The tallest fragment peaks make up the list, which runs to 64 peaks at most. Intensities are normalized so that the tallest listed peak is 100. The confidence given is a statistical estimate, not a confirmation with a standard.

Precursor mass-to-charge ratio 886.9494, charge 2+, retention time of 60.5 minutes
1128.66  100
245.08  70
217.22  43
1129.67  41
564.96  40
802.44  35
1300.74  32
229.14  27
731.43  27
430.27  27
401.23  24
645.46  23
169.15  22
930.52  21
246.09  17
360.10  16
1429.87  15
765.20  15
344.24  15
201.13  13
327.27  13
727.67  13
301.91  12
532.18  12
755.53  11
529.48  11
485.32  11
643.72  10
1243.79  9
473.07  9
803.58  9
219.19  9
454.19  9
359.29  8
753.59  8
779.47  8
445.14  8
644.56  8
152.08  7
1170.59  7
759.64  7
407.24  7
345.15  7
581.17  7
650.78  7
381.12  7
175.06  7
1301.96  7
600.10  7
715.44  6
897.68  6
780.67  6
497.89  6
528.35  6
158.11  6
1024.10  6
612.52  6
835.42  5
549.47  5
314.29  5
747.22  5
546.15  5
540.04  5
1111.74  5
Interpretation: LMVEGDPTQASDVALAR
How sure: confident
PTMs: none; Theoretical neutral mass: 1771.8774 Da; Error: +3.8 ppm; Cleavages seen: 12 of 16; From protein: Bifunctional glutamine synthetase adenylyltransferase/adenylyl-removing enzyme (glnE, A0A2N9AZL1); Species: Methylorubrum extorquens; Residues the ladder does not order: L1-M2, P7-T8, S11-D12, L15-A16
Peaks accounted for:
ion	m/z
y1	175.06
y3	359.29
y4	430.27
y5	529.48
y7	731.43
y8	802.44
y9	930.52
y11	1128.66
y11^2	564.96
y12	1243.79
y13	1300.74
y13^2	650.78
y14	1429.87
y14^2	715.44
y15^2	765.20
b2	245.08
b3	344.24
b6	645.46
y1-NH3	158.11
y2-NH3	229.14
a2	217.22
a4	445.14
y8 isotope	803.58
y11 isotope	1129.67

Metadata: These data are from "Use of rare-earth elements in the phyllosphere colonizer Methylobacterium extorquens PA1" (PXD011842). In terms of species, the sample is from Methylorubrum extorquens PA1. Recorded for this sample: strain: PA1; material: bacterial cells. Protease for the digest: trypsin. Spectra from Orbitrap Fusion, fragmentation method HCD. Fragment masses are of low resolution, good to about 0.5 m/z.